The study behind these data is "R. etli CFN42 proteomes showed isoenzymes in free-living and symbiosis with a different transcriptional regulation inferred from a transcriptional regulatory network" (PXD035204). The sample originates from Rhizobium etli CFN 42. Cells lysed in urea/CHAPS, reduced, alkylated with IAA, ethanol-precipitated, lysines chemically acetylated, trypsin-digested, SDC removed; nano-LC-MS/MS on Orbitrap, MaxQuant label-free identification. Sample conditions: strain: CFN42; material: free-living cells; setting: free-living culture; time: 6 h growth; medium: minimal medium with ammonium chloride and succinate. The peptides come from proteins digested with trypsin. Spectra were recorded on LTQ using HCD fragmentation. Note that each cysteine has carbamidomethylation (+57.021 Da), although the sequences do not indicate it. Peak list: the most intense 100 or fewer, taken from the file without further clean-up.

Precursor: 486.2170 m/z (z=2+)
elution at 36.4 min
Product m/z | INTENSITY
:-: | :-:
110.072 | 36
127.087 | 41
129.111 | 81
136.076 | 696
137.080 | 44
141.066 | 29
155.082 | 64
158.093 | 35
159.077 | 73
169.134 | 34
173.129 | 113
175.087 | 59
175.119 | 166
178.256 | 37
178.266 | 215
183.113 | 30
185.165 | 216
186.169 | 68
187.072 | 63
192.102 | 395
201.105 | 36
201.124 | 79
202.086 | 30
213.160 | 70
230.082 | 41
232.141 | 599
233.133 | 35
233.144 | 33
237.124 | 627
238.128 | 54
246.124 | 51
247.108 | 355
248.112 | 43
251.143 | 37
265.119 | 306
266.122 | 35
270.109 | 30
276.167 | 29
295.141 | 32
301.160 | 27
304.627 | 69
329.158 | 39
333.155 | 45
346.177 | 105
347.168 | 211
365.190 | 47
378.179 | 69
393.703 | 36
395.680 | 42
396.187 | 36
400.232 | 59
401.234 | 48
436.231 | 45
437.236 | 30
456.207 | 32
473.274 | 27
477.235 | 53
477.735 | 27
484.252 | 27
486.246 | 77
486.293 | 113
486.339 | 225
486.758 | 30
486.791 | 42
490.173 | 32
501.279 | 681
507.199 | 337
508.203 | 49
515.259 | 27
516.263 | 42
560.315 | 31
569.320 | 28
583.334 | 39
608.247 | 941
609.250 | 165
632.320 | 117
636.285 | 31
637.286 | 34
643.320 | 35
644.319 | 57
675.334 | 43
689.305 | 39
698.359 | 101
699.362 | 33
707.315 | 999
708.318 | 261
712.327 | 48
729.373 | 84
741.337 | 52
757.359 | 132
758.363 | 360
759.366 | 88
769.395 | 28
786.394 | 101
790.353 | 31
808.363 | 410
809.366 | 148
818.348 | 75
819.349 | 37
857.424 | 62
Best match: YTVTCN[+0.9840]GR (firm, 99%)
Modified residues: deamidation on N6 | Calculated mass: 970.4178 Da | Explained intensity: 57% | Bonds covered: 7 of 7 | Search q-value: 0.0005 | Protein: Transglutaminase-like protein (RHE_CH03589, Q2K492)
Fragment matches: 707.315: y6; 608.247: y5; 136.076: Y immonium; 237.124: a2; 232.141: y2; 808.363: y7; 247.108: b2-H2O; 507.199: y4; 265.119: b2; 708.318: y6 isotope; 347.168: y3; 175.119: y1; 609.250: y5 isotope; 809.366: y7 isotope; 173.129: TV-CO internal; 346.177: b3-H2O; 201.124: TV internal; 304.627: y5^2; 238.128: a2 isotope; 508.203: y4 isotope; 137.080: Y immonium isotope; 248.112: b2-H2O isotope; 395.680: y7-H2O^2; 689.305: y6-H2O; 329.158: y3-H2O; 158.093: y1-NH3; 266.122: b2 isotope; 233.144: y2 isotope; 490.173: y4-NH3; 790.353: y7-H2O; 183.113: TV-H2O internal